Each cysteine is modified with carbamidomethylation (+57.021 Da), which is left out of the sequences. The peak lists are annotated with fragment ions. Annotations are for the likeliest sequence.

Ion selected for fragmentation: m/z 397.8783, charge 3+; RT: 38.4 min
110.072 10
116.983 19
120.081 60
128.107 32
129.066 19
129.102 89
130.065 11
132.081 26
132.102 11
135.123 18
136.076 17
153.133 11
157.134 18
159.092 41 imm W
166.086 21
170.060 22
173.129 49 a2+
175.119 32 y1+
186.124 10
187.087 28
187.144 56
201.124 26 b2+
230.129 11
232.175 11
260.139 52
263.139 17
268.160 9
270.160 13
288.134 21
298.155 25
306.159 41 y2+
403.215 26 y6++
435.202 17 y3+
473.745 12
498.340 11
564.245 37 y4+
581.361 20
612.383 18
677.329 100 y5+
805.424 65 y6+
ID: VTWKLEEMR - 99%
Monoisotopic mass: 1190.6118 Da
Intensity explained: 38%
Cleavages seen: 7 of 8
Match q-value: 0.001
Species: Mus musculus
Precursor neutral mass: 1190.613 Da

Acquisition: Source species: Mus musculus. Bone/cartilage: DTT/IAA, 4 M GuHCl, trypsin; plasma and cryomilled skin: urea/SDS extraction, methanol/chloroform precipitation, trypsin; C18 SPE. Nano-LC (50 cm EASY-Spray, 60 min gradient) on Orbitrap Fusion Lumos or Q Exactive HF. Sample details: treatment: pulsed SILAC heavy lysine diet. The sample was digested using trypsin. Dissociation method: HCD.